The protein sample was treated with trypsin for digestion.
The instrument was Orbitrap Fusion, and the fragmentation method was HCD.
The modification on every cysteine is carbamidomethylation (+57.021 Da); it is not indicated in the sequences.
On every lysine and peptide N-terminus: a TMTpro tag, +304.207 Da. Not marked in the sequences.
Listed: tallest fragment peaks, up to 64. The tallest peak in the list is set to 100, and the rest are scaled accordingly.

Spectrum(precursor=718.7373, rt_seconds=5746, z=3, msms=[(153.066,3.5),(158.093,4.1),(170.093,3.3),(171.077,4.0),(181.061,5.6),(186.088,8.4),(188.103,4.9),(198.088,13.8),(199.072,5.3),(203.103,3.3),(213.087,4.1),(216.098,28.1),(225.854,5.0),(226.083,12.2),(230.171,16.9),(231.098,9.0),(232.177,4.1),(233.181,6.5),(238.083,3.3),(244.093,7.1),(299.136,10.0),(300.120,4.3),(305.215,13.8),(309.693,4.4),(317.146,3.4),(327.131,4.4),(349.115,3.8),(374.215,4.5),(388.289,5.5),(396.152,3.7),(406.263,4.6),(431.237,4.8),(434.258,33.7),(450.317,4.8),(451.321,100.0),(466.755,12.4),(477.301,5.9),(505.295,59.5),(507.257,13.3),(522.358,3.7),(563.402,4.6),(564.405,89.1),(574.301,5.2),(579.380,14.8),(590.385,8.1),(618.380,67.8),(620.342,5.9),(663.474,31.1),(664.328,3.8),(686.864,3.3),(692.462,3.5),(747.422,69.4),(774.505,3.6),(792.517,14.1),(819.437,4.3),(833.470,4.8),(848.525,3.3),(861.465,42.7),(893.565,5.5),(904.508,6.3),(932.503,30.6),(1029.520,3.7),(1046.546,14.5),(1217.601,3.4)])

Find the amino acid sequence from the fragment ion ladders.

Precursor record: m/z 718.7373 | charge 3+ | neutral mass 2153.190 Da.

y ions: C-terminus first, starting mass water plus a proton (19.018):
y1 451.321: +432.303 = K(+304.21)
y2 564.405: +113.084 = L/I
y3 663.474: +99.069 = V
y4 792.517: +129.043 = E
y5 893.565: +101.048 = T
Step from the final y ion to the whole peptide (MH+): 1260.63 = an unread stretch

b-ion series, N-terminus onward, starting at 1.007 (a proton):
b1 434.258: +433.251 = E with the terminal +304.21
b2 505.295: +71.037 = A
b3 618.380: +113.085 = L/I
b4 747.422: +129.042 = E
b5 861.465: +114.043 = N
b6 932.503: +71.038 = A
b7 1046.546: +114.043 = N

Given the precursor mass, the b ion at 1046.546 and the y ion at 893.565 break bonds that are 215.09 apart: maybe N + T, or Q + S; order not shown

Together the steps give EALENAN{215.09}TEVLK, with each open stretch written as its mass. Each L may be isoleucine.

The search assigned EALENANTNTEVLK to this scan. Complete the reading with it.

TN weighs 215.091, for the gap of 215.09.
The whole peptide comes to 2153.183 Da, against 2153.190 measured.

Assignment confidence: 0.99
Ion assignments:
- 158.093: internal NA-CO
- 186.088: internal NA
- 188.103: internal NT-CO
- 198.088: internal NT-H2O
- 203.103: internal TE-CO
- 213.087: internal TE-H2O
- 216.098: internal NT
- 226.083: internal EN-H2O
- 231.098: internal TE
- 244.093: internal EN
- 299.136: internal TNT-H2O
- 305.215: whole tag
- 317.146: internal TNT
- 406.263: a1+
- 434.258: b1+
- 451.321: y1+
- 477.301: a2+
- 505.295: b2+
- 564.405: y2+
- 590.385: a3+
- 618.380: b3+
- 663.474: y3+
- 747.422: b4+
- 774.505: y4-H2O+
- 792.517: y4+
- 833.470: a5+
- 861.465: b5+
- 893.565: y5+
- 904.508: a6+
- 932.503: b6+
- 1029.520: b7-NH3+
- 1046.546: b7+